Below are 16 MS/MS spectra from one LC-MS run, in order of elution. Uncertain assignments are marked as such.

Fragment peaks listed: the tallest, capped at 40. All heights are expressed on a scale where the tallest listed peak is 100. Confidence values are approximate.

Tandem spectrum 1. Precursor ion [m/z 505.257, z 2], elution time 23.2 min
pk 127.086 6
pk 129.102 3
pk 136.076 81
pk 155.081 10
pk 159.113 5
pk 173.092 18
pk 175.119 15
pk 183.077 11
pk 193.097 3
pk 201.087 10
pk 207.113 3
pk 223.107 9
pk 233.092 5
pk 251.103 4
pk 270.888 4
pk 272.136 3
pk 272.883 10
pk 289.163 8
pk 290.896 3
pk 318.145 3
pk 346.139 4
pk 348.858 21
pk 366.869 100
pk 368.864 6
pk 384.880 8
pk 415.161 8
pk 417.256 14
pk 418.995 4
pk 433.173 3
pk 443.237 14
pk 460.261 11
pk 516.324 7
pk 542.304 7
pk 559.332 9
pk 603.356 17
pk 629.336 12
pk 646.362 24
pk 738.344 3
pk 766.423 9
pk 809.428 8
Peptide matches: {"EAYSVK[+43.0058]NR": "probable, 90%"}
Mods: carbamylation on K6
Explained intensity: 51%
Protein: Splicing factor Prp8 (PTSG_00100, F2TVI8)
Taxon: Salpingoeca rosetta
Order not fixed by the main ion series: E1-A2
Peak annotations:
m/z 136.076: Imm-Y
m/z 173.092: a(2)
m/z 175.119: y(1)
m/z 183.077: b(2)-H2O
m/z 201.087: b(2)
m/z 223.107: int(YS-CO)
m/z 233.092: int(YS-H2O)
m/z 251.103: int(YS)
m/z 272.136: y(2)-NH3
m/z 289.163: y(2)
m/z 346.139: b(3)-H2O
m/z 433.173: b(4)-H2O
m/z 443.237: y(3)-NH3
m/z 460.261: y(3)
m/z 542.304: y(4)-NH3
m/z 559.332: y(4)
m/z 629.336: y(5)-NH3
m/z 646.362: y(5)
m/z 809.428: y(6)

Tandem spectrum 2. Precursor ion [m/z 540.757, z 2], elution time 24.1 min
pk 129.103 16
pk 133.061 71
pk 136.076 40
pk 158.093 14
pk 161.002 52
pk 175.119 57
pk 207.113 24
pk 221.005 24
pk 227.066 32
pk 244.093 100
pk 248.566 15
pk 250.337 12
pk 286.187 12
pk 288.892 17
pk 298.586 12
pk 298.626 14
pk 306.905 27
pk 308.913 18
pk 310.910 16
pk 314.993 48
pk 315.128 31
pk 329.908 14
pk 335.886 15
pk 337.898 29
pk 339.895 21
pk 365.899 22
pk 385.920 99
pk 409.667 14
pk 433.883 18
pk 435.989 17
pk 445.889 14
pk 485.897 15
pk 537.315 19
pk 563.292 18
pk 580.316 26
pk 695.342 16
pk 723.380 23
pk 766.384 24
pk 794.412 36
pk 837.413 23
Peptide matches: {"DQAADYAK[+43.0058]R": "possible, 50%"}
Peak annotations:
m/z 136.076: Imm-Y
m/z 158.093: y(1)-NH3
m/z 175.119: y(1)
m/z 227.066: b(2)-NH3
m/z 244.093: b(2)
m/z 315.128: b(3)
m/z 563.292: y(4)-NH3
m/z 580.316: y(4)
m/z 695.342: y(5)
m/z 766.384: y(6)
m/z 837.413: y(7)

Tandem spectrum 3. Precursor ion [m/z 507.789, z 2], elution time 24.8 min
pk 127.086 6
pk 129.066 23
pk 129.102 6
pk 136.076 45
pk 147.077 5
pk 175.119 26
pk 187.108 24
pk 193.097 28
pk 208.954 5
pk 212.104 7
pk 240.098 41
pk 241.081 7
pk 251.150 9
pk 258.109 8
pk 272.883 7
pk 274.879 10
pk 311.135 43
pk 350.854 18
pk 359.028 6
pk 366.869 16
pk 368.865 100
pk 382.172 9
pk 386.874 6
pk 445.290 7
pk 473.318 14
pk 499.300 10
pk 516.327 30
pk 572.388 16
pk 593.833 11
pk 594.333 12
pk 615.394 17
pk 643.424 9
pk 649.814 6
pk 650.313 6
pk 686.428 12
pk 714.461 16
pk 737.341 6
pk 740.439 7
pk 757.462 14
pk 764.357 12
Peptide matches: {"EQAAVAVK[+43.0058]R": "probable, 90%"}
Mods: carbamylation on K8
Explained intensity: 35%
Protein: Dynein (PTSG_09935, F2UNK1)
Taxon: Salpingoeca rosetta
Order not fixed by the main ion series: E1-Q2, V7-K8
Peak annotations:
m/z 175.119: y(1)
m/z 240.098: b(2)-H2O
m/z 241.081: b(2)-NH3
m/z 258.109: b(2)
m/z 311.135: b(3)-H2O
m/z 382.172: b(4)-H2O
m/z 445.290: y(3)
m/z 499.300: y(4)-NH3
m/z 516.327: y(4)
m/z 615.394: y(5)
m/z 686.428: y(6)
m/z 740.439: y(7)-NH3
m/z 757.462: y(7)

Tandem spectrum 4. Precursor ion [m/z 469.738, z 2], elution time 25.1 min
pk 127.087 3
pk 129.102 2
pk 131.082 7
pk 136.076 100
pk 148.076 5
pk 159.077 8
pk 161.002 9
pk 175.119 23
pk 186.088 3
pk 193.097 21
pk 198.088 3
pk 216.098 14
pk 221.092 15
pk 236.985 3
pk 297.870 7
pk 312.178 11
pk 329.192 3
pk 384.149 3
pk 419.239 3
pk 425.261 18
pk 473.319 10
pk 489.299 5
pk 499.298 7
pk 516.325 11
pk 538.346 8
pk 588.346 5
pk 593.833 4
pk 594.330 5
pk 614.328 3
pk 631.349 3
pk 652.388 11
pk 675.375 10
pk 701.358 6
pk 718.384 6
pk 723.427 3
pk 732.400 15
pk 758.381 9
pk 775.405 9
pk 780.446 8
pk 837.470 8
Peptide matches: {"YGSDGLK[+43.0058]R": "probable, 90%"}
Mods: carbamylation on K7
Explained intensity: 53%
Protein: Dynein-1, subspecies f (PTSG_10214, F2UQM7)
Taxon: Salpingoeca rosetta
Order not fixed by the main ion series: G5-K7
Peak annotations:
m/z 136.076: Imm-Y
m/z 175.119: y(1)
m/z 193.097: a(2)
m/z 221.092: b(2)
m/z 329.192: y(2)-NH3
m/z 499.298: y(4)-NH3
m/z 516.325: y(4)
m/z 614.328: y(5)-NH3
m/z 631.349: y(5)
m/z 701.358: y(6)-NH3
m/z 718.384: y(6)
m/z 758.381: y(7)-NH3
m/z 775.405: y(7)

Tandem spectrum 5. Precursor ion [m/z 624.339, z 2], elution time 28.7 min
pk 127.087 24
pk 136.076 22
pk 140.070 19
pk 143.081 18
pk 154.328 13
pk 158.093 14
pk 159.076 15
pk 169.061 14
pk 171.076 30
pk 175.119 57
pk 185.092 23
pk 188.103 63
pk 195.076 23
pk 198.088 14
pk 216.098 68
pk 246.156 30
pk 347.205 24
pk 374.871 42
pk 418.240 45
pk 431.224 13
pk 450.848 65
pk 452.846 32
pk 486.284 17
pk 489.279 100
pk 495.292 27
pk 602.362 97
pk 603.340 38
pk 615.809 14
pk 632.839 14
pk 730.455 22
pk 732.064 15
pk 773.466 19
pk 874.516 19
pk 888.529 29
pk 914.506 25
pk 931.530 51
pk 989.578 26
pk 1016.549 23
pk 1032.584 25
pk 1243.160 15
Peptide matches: {"NTTGTK[+43.0058]LAATAR": "probable, 90%"}
Mods: carbamylation on K6
Explained intensity: 56%
Protein: Uncharacterized protein (PTSG_11617, F2TWX9)
Taxon: Salpingoeca rosetta
Order not fixed by the main ion series: N1-T2
Peak annotations:
m/z 143.081: int(AA)
m/z 158.093: y(1)-NH3
m/z 159.076: int(TG)
m/z 175.119: y(1)
m/z 188.103: a(2)
m/z 198.088: b(2)-H2O
m/z 216.098: b(2)
m/z 246.156: y(2)
m/z 347.205: y(3)
m/z 418.240: y(4)
m/z 431.224: int(TGTK[+43.0058])
m/z 489.279: y(5)
m/z 602.362: y(6)
m/z 773.466: y(7)
m/z 874.516: y(8)
m/z 914.506: y(9)-NH3
m/z 931.530: y(9)
m/z 1032.584: y(10)

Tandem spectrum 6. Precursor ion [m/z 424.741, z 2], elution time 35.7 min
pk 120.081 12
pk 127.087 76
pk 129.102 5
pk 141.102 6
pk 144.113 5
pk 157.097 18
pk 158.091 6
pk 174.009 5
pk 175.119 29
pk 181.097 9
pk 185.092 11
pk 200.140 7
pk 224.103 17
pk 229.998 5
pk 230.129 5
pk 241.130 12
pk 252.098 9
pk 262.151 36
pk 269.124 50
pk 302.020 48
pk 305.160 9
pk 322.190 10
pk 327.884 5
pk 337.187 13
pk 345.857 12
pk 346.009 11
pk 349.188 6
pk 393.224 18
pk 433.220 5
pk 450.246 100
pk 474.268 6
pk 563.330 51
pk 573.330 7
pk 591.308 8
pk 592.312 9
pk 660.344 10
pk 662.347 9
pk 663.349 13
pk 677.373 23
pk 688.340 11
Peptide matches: {"K[+43.0058]NIGAFR": "likely, 75%", "[+43.0058]-KNIGAFR": "unlikely, 10%"}
Protein: Dynein (PTSG_01256, F2TZT8)
Taxon: Salpingoeca rosetta
Peak annotations, assuming the first:
m/z 120.081: Imm-F
m/z 144.113: a(1)
m/z 158.091: y(1)-NH3
m/z 175.119: y(1)
m/z 269.124: b(2)-NH3
m/z 305.160: y(2)-NH3
m/z 322.190: y(2)
m/z 393.224: y(3)
m/z 433.220: y(4)-NH3
m/z 450.246: y(4)
m/z 563.330: y(5)
m/z 660.344: y(6)-NH3
m/z 677.373: y(6)

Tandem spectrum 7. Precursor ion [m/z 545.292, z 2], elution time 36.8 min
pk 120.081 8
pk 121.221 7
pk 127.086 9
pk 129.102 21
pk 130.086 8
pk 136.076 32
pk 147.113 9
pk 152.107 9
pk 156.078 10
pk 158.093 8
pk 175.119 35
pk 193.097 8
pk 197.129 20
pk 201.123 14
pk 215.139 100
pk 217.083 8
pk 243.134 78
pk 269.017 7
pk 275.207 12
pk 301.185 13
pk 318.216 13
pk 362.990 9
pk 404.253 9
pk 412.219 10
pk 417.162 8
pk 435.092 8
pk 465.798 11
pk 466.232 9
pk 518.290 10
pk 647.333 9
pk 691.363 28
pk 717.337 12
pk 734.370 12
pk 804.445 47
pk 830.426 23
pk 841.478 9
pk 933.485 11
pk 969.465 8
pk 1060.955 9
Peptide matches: {"LELSEAEK[+43.0058]K": "likely, 75%", "[+43.0058]-LELSEAEKK": "unlikely, 5%"}
Protein: Dynein heavy chain 2 (PTSG_03676, F2U697)
Taxon: Salpingoeca rosetta
Peak annotations, assuming the first:
m/z 129.102: y(1)-H2O
m/z 130.086: y(1)-NH3
m/z 147.113: y(1)
m/z 201.123: int(LS)
m/z 215.139: a(2)
m/z 217.083: int(SE)
m/z 243.134: b(2)
m/z 301.185: y(2)-NH3
m/z 318.216: y(2)
m/z 417.162: int(SEAE)
m/z 518.290: y(4)
m/z 647.333: y(5)
m/z 717.337: y(6)-NH3
m/z 734.370: y(6)
m/z 830.426: y(7)-NH3

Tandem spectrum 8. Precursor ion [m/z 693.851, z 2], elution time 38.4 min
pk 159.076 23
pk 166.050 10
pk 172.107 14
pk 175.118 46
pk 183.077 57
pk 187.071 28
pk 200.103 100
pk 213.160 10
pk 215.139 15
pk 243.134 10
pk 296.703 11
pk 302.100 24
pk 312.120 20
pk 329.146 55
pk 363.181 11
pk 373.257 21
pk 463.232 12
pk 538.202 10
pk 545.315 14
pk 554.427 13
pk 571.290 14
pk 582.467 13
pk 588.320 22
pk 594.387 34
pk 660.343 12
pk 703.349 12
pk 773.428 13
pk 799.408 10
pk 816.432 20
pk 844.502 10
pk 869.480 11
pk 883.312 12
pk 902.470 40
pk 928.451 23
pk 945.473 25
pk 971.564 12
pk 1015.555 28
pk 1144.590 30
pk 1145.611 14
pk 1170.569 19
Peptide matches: {"AQEIELDQK[+43.0058]NR": "probable, 85%"}
Mods: carbamylation on K9
Explained intensity: 52%
Protein: Outer dynein arm heavy chain beta (PTSG_09910, F2UNH5)
Taxon: Salpingoeca rosetta
Order not fixed by the main ion series: A1-Q2, Q8-N10
Peak annotations:
m/z 172.107: a(2)
m/z 175.118: y(1)
m/z 183.077: b(2)-NH3
m/z 200.103: b(2)
m/z 215.139: int(EI-CO)
m/z 243.134: int(EI)
m/z 312.120: b(3)-NH3
m/z 329.146: b(3)
m/z 571.290: y(4)-NH3
m/z 588.320: y(4)
m/z 703.349: y(5)
m/z 799.408: y(6)-NH3
m/z 816.432: y(6)
m/z 928.451: y(7)-NH3
m/z 945.473: y(7)
m/z 1170.569: y(9)-NH3

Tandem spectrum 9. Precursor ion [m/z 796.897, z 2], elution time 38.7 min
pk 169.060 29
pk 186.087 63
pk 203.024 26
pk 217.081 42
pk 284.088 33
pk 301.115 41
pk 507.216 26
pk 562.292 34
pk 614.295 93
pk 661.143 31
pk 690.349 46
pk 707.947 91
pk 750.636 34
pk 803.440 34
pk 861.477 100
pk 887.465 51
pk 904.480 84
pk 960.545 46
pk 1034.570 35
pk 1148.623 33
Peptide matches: {"GQDTSTVTLQDK[+43.0058]TR": "possible, 40%"}
Peak annotations:
m/z 169.060: b(2)-NH3
m/z 186.087: b(2)
m/z 217.081: int(DT)
m/z 284.088: b(3)-NH3
m/z 301.115: b(3)
m/z 562.292: y(4)
m/z 690.349: y(5)
m/z 803.440: y(6)
m/z 887.465: y(7)-NH3
m/z 904.480: y(7)

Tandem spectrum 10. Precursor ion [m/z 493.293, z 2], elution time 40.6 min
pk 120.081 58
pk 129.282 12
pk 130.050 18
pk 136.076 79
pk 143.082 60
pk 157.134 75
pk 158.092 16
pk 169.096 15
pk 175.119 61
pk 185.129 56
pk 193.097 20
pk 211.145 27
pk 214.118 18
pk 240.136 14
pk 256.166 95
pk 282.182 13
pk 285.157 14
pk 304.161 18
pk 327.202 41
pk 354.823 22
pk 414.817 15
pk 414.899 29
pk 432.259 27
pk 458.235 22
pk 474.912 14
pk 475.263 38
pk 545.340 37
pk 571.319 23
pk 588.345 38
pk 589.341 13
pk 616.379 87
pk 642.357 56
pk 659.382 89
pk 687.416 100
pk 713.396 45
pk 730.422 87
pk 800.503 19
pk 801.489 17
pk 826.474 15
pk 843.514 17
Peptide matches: {"AALAAIK[+43.0058]ER": "probable, 90%"}
Mods: carbamylation on K7
Explained intensity: 56%
Protein: asparagine--tRNA ligase (PTSG_08758, F2UKL7)
Taxon: Salpingoeca rosetta
Order not fixed by the main ion series: none
Peak annotations:
m/z 143.082: b(2)
m/z 157.134: int(AL-CO)
m/z 158.092: y(1)-NH3
m/z 175.119: y(1)
m/z 185.129: int(AL)
m/z 256.166: b(3)
m/z 304.161: y(2)
m/z 327.202: b(4)
m/z 458.235: y(3)-NH3
m/z 475.263: y(3)
m/z 571.319: y(4)-NH3
m/z 588.345: y(4)
m/z 642.357: y(5)-NH3
m/z 659.382: y(5)
m/z 713.396: y(6)-NH3
m/z 730.422: y(6)
m/z 826.474: y(7)-NH3
m/z 843.514: y(7)

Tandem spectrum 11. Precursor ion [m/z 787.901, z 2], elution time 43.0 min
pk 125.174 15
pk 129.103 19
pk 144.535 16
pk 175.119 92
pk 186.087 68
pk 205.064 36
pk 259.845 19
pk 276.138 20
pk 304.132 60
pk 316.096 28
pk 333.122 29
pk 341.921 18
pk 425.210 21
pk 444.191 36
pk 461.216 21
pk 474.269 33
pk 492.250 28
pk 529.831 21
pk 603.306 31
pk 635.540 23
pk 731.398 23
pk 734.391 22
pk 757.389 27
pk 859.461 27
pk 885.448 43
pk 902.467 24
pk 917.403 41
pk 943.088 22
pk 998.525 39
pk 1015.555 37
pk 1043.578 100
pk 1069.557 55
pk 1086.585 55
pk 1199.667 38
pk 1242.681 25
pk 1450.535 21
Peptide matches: {"GQM[+15.9949]GVAIQK[+43.0058]EEAVR": "possible, 55%"}
Peak annotations:
m/z 175.119: y(1)
m/z 186.087: b(2)
m/z 205.064: int(M[+15.9949]G)
m/z 304.132: int(M[+15.9949]GV)
m/z 316.096: b(3)-NH3
m/z 333.122: b(3)
m/z 474.269: y(4)
m/z 603.306: y(5)
m/z 757.389: y(6)-NH3
m/z 885.448: y(7)-NH3
m/z 902.467: y(7)
m/z 998.525: y(8)-NH3
m/z 1015.555: y(8)
m/z 1069.557: y(9)-NH3
m/z 1086.585: y(9)
m/z 1242.681: y(11)

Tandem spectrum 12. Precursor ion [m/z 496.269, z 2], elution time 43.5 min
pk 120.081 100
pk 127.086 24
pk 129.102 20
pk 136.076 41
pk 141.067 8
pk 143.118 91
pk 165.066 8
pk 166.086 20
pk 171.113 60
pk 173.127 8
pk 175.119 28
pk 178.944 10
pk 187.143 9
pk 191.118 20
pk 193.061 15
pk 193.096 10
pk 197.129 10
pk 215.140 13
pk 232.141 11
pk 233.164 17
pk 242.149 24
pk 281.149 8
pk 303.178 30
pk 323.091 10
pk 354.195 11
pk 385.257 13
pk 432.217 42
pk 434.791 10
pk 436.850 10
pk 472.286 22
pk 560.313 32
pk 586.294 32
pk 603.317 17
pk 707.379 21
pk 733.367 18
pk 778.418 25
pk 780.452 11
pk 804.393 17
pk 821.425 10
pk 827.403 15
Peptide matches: {"GLAFK[+43.0058]EAGR": "likely, 75%"}
Peak annotations:
m/z 120.081: Imm-F
m/z 143.118: a(2)
m/z 171.113: b(2)
m/z 175.119: y(1)
m/z 232.141: y(2)
m/z 242.149: b(3)
m/z 303.178: y(3)
m/z 432.217: y(4)
m/z 560.313: b(5)
m/z 586.294: y(5)-NH3
m/z 603.317: y(5)
m/z 733.367: y(6)-NH3
m/z 804.393: y(7)-NH3
m/z 821.425: y(7)

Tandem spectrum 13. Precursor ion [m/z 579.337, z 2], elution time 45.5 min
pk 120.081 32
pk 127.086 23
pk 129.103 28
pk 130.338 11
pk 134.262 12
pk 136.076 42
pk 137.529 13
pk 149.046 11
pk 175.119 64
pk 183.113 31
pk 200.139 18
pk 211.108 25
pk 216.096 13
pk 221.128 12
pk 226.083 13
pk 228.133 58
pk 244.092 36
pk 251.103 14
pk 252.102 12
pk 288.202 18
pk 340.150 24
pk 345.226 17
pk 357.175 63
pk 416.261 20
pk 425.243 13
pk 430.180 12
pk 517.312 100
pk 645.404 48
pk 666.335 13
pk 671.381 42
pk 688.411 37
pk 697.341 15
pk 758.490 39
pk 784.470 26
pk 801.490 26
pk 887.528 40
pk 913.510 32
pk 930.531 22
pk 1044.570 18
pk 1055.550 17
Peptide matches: {"INELK[+43.0058]TQLR": "probable, 90%"}
Mods: carbamylation on K5
Explained intensity: 59%
Protein: ubiquitinyl hydrolase 1 (PTSG_11701, F2TZU7)
Taxon: Salpingoeca rosetta
Order not fixed by the main ion series: none
Peak annotations:
m/z 175.119: y(1)
m/z 200.139: a(2)
m/z 211.108: b(2)-NH3
m/z 216.096: int(NE-CO)
m/z 226.083: int(NE-H2O)
m/z 228.133: b(2)
m/z 244.092: int(NE)
m/z 288.202: y(2)
m/z 340.150: b(3)-NH3
m/z 357.175: b(3)
m/z 416.261: y(3)
m/z 517.312: y(4)
m/z 671.381: y(5)-NH3
m/z 688.411: y(5)
m/z 784.470: y(6)-NH3
m/z 801.490: y(6)
m/z 913.510: y(7)-NH3
m/z 930.531: y(7)
m/z 1044.570: y(8)

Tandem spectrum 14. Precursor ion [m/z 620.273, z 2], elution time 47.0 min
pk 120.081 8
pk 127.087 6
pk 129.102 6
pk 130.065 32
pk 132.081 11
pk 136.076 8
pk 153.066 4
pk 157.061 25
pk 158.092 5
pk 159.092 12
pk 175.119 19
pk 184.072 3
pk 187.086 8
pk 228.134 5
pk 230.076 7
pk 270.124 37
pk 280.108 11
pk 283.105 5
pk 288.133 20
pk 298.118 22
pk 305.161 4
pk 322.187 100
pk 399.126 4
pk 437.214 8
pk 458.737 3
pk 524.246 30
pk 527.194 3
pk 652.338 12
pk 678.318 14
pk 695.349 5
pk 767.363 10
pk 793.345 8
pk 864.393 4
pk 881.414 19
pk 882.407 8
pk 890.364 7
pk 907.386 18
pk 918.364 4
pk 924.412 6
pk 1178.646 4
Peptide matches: {"EWNDK[+43.0058]SDFR": "likely, 80%"}
Peak annotations:
m/z 120.081: Imm-F
m/z 158.092: y(1)-NH3
m/z 159.092: Imm-W
m/z 175.119: y(1)
m/z 230.076: int(ND)
m/z 288.133: a(2)
m/z 298.118: b(2)-H2O
m/z 305.161: y(2)-NH3
m/z 322.187: y(2)
m/z 437.214: y(3)
m/z 524.246: y(4)
m/z 527.194: b(4)-H2O
m/z 678.318: y(5)-NH3
m/z 695.349: y(5)
m/z 793.345: y(6)-NH3
m/z 890.364: a(7)
m/z 907.386: y(7)-NH3
m/z 918.364: b(7)
m/z 924.412: y(7)

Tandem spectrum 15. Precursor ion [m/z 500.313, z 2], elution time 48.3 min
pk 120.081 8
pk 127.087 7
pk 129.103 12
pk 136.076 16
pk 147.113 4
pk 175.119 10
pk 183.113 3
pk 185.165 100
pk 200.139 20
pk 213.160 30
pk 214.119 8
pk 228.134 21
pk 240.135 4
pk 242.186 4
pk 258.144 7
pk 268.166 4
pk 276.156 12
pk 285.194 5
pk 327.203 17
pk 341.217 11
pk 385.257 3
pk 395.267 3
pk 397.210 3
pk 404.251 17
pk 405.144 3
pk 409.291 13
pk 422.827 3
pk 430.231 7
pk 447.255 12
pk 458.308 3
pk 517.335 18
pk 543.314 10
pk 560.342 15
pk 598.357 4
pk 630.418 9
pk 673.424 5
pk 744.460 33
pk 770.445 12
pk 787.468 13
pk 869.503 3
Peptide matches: {"LVNIIK[+43.0058]EK": "probable, 90%"}
Mods: carbamylation on K6
Explained intensity: 66%
Protein: ubiquitinyl hydrolase 1 (PTSG_09392, F2UMH7)
Taxon: Salpingoeca rosetta
Order not fixed by the main ion series: L1-V2
Peak annotations:
m/z 129.103: y(1)-H2O
m/z 147.113: y(1)
m/z 185.165: a(2)
m/z 200.139: int(NI-CO)
m/z 213.160: b(2)
m/z 214.119: int(VN)
m/z 228.134: int(NI)
m/z 258.144: y(2)-H2O
m/z 276.156: y(2)
m/z 285.194: int(IK[+43.0058])
m/z 327.203: b(3)
m/z 341.217: int(NII)
m/z 430.231: y(3)-NH3
m/z 447.255: y(3)
m/z 543.314: y(4)-NH3
m/z 560.342: y(4)
m/z 673.424: y(5)
m/z 770.445: y(6)-NH3
m/z 787.468: y(6)
m/z 869.503: y(7)-NH3

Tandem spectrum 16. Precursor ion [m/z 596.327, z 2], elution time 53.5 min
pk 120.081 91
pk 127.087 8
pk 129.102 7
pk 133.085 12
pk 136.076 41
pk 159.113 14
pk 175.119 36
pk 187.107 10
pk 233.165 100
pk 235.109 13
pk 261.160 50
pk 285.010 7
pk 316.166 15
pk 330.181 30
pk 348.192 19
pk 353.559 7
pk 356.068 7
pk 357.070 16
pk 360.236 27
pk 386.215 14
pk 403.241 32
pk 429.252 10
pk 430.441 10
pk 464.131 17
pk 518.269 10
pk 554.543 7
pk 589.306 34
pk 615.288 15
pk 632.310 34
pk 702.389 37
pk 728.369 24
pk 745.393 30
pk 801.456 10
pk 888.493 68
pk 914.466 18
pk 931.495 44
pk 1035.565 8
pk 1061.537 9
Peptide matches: {"IFSVINDGK[+43.0058]R": "probable, 85%"}
Mods: carbamylation on K9
Explained intensity: 64%
Protein: Spectrin (PTSG_09540, F2ULA6)
Taxon: Salpingoeca rosetta
Order not fixed by the main ion series: I1-F2, G8-K9
Peak annotations:
m/z 120.081: Imm-F
m/z 159.113: int(SV-CO)
m/z 175.119: y(1)
m/z 187.107: int(SV)
m/z 233.165: a(2)
m/z 235.109: int(FS)
m/z 261.160: b(2)
m/z 330.181: b(3)-H2O
m/z 348.192: b(3)
m/z 386.215: y(3)-NH3
m/z 403.241: y(3)
m/z 429.252: b(4)-H2O
m/z 518.269: y(4)
m/z 615.288: y(5)-NH3
m/z 632.310: y(5)
m/z 728.369: y(6)-NH3
m/z 745.393: y(6)
m/z 914.466: y(8)-NH3
m/z 931.495: y(8)
m/z 1061.537: y(9)-NH3

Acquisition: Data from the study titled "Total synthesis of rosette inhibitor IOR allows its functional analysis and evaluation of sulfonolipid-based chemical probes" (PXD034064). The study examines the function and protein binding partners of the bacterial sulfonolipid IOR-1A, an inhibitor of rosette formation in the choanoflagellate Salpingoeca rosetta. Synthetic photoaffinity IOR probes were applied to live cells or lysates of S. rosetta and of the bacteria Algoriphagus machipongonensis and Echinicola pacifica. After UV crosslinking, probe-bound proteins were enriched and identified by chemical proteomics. The protease here was trypsin.